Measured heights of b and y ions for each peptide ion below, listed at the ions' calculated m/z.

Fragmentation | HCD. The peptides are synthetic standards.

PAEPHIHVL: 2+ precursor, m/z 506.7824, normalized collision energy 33
- 132.1019; 98 "y1"
- 169.0972; 73 "b2"
- 231.1703; 21 "y2"
- 298.1397; 33 "b3"
- 358.2161; 29 "y6^2"
- 368.2292; 39 "y3"
- 391.7008; 44 "b7^2"
- 458.2560; 5 "y8^2"
- 481.3133; 12 "y4"
- 532.2514; 13 "b5"
- 618.3722; 17 "y5"
- 645.3355; 14 "b6"
- 715.4250; 100 "y6"
- 782.3944; 32 "b7"
- 844.4676; 8 "y7"
- 881.4628; 23 "b8"
- 915.5047; 12 "y8"

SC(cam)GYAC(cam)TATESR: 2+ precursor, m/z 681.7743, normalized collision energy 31
- 175.1190; 6 "y1"
- 248.0699; 43 "b2"
- 262.1510; 16 "y2"
- 305.0914; 41 "b3"
- 391.1936; 7 "y3"
- 412.6820; 2 "y7^2"
- 468.1548; 7 "b4"
- 492.2412; 17 "y4"
- 529.7322; 2 "y9^2"
- 539.1918; 6 "b5"
- 563.2784; 18 "y5"
- 638.2582; 2 "y11^2"
- 664.3260; 34 "y6"
- 824.3567; 69 "y7"
- 895.3938; 100 "y8"
- 1058.4572; 24 "y9"
- 1115.4786; 93 "y10"

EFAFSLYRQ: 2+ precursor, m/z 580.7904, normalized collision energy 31
- 147.0764; 4 "y1"
- 277.1183; 27 "b2"
- 303.1775; 9 "y2"
- 348.1554; 15 "b3"
- 407.2163; 3 "y6^2"
- 466.2408; 30 "y3"
- 579.3250; 31 "y4"
- 666.3569; 100 "y5"
- 813.4254; 51 "y6"
- 884.4625; 55 "y7"
- 1014.5043; 2 "b8"
- 1031.5309; 2 "y8"

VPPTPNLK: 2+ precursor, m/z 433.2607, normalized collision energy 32
- 147.1128; 6 "y1"
- 197.1284; 20 "b2"
- 260.1969; 5 "y2"
- 335.2001; 20 "y6^2"
- 374.2398; 3 "y3"
- 383.7265; 100 "y7^2"
- 471.2926; 70 "y4"
- 572.3402; 11 "y5"
- 669.3930; 81 "y6"
- 766.4457; 10 "y7"

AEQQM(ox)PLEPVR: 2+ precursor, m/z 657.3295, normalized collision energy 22
- 175.1190; 7 "y1"
- 201.0870; 9 "b2"
- 274.1874; 2 "y2"
- 329.1456; 13 "b3"
- 371.2401; 68 "y3"
- 429.2311; 2 "y7^2"
- 457.2041; 13 "b4"
- 493.2604; 5 "y8^2"
- 500.2827; 21 "y4"
- 557.2897; 49 "y9^2"
- 604.2396; 48 "b5"
- 613.3668; 3 "y5"
- 621.8110; 4 "y10^2"
- 710.4196; 100 "y6"
- 814.3763; 10 "b7"
- 857.4550; 29 "y7"
- 943.4189; 31 "b8"
- 985.5135; 22 "y8"
- 1113.5721; 6 "y9"
- 1139.5402; 4 "b10"

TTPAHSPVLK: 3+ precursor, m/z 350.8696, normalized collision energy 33
- 147.1128; 100 "y1"
- 203.1026; 38 "b2"
- 228.6627; 9 "y4^2"
- 260.1969; 63 "y2"
- 340.7081; 36 "y6^2"
- 359.2653; 10 "y3"
- 376.2267; 14 "y7^2"
- 424.7531; 16 "y8^2"
- 456.3181; 62 "y4"
- 543.3501; 46 "y5"
- 680.4090; 23 "y6"
- 751.4461; 19 "y7"

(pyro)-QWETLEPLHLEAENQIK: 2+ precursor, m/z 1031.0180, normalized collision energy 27
- 147.1128; 13 "y1"
- 260.1969; 12 "y2"
- 298.1186; 10 "b2"
- 388.2554; 4 "y3"
- 427.1612; 15 "b3"
- 502.2984; 14 "y4"
- 528.2089; 52 "b4"
- 541.2855; 9 "y9^2"
- 597.8275; 1 "y10^2"
- 631.3409; 6 "y5"
- 641.2930; 22 "b5"
- 646.3539; 65 "y11^2"
- 702.3781; 21 "y6"
- 710.8752; 12 "y12^2"
- 767.4172; 7 "y13^2"
- 770.3356; 15 "b6"
- 817.9410; 22 "y14^2"
- 831.4207; 17 "y7"
- 837.3939; 1 "b14^2"
- 867.3883; 2 "b7"
- 882.4623; 6 "y15^2"
- 901.4232; 14 "b15^2"
- 944.5048; 24 "y8"
- 957.9653; 3 "b16^2"
- 1081.5636; 23 "y9"
- 1117.5312; 15 "b9"
- 1194.6477; 4 "y10"
- 1230.6154; 8 "b10"
- 1291.7004; 100 "y11"
- 1359.6580; 11 "b11"
- 1420.7430; 20 "y12"
- 1430.6951; 5 "b12"
- 1533.8271; 3 "y13"
- 1559.7377; 9 "b13"
- 1673.7805; 4 "b14"
- 1801.8391; 7 "b15"
- 1914.9232; 5 "b16"

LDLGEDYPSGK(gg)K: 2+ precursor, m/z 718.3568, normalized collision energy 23
- 147.1128; 8 "y1"
- 229.1183; 19 "b2"
- 342.2024; 11 "b3"
- 389.2507; 3 "y2"
- 399.2238; 7 "b4"
- 446.2722; 8 "y3"
- 528.2664; 15 "b5"
- 533.3042; 5 "y4"
- 547.7593; 8 "y9^2"
- 604.3013; 100 "y10^2"
- 630.3569; 99 "y5"
- 643.2933; 24 "b6"
- 661.8148; 30 "y11^2"
- 793.4203; 40 "y6"
- 806.3567; 28 "b7"
- 908.4472; 45 "y7"
- 1037.4899; 18 "y8"
- 1047.4629; 3 "b10"
- 1094.5112; 58 "y9"
- 1207.5953; 11 "y10"
- 1289.6008; 9 "b11"
- 1322.6223; 5 "y11"

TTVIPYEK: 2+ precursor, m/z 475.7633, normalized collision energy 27
- 147.1128; 10 "y1"
- 203.1026; 31 "b2"
- 268.6394; 1 "y4^2"
- 276.1554; 5 "y2"
- 302.1711; 10 "b3"
- 415.2551; 2 "b4"
- 425.2395; 2 "y7^2"
- 439.2187; 4 "y3"
- 536.2715; 100 "y4"
- 649.3555; 48 "y5"
- 748.4240; 69 "y6"
- 849.4716; 9 "y7"

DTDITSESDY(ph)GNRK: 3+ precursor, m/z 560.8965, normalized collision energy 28
- 147.1128; 3 "y1"
- 217.0819; 19 "b2"
- 332.1089; 21 "b3"
- 359.1576; 3 "y5^2"
- 460.1871; 9 "y7^2"
- 474.2783; 2 "y4"
- 524.7084; 7 "y8^2"
- 568.2244; 37 "y9^2"
- 618.7482; 100 "y10^2"
- 675.2903; 30 "y11^2"
- 717.3080; 4 "y5"
- 732.8038; 74 "y12^2"
- 832.3349; 2 "y6"
- 919.3669; 13 "y7"
- 1048.4095; 3 "y8"
- 1135.4415; 8 "y9"
- 1236.4893; 2 "y10"

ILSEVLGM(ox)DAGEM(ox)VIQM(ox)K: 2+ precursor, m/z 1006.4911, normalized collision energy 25
- 147.1128; 5 "y1"
- 227.1754; 10 "b2"
- 294.1482; 23 "y2"
- 314.2074; 2 "b3"
- 422.2068; 52 "y3"
- 443.2500; 14 "b4"
- 535.2908; 31 "y4"
- 542.3184; 54 "b5"
- 634.3593; 11 "y5"
- 655.4025; 24 "b6"
- 679.2935; 5 "y12^2"
- 712.4240; 6 "b7"
- 735.8355; 9 "y13^2"
- 781.3947; 16 "y6"
- 785.3697; 12 "y14^2"
- 849.8910; 9 "y15^2"
- 859.4594; 9 "b8"
- 893.4070; 23 "y16^2"
- 910.4373; 8 "y7"
- 949.9490; 4 "y17^2"
- 967.4587; 32 "y8"
- 974.4863; 63 "b9"
- 1038.4958; 19 "y9"
- 1045.5234; 16 "b10"
- 1153.5228; 29 "y10"
- 1231.5875; 8 "b12"
- 1300.5582; 16 "y11"
- 1357.5796; 100 "y12"
- 1378.6229; 5 "b13"
- 1470.6637; 53 "y13"
- 1477.6913; 13 "b14"
- 1569.7321; 9 "y14"
- 1590.7754; 26 "b15"
- 1718.8340; 4 "b16"
- 1785.8068; 2 "y16"

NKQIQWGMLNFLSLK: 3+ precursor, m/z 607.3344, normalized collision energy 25
- 147.1128; 15 "y1"
- 243.1452; 10 "b2"
- 260.1969; 6 "y2"
- 306.6768; 20 "b5^2"
- 347.2289; 31 "y3"
- 361.2158; 4 "y6^2"
- 371.2037; 14 "b3"
- 399.7165; 13 "b6^2"
- 417.7578; 20 "y7^2"
- 428.2272; 33 "b7^2"
- 460.3130; 16 "y4"
- 483.2781; 8 "y8^2"
- 484.2878; 26 "b4"
- 493.7475; 17 "b8^2"
- 550.2895; 6 "b9^2"
- 604.8284; 28 "y10^2"
- 607.3813; 65 "y5"
- 612.3464; 49 "b5"
- 668.8577; 10 "y11^2"
- 680.8452; 5 "b11^2"
- 721.4243; 100 "y6"
- 780.9032; 6 "b13^2"
- 798.4257; 15 "b6"
- 834.5084; 100 "y7"
- 855.4471; 40 "b7"
- 965.5488; 38 "y8"
- 986.4877; 34 "b8"
- 1022.5703; 73 "y9"
- 1099.5717; 5 "b9"
- 1208.6497; 37 "y10"
- 1213.6146; 4 "b10"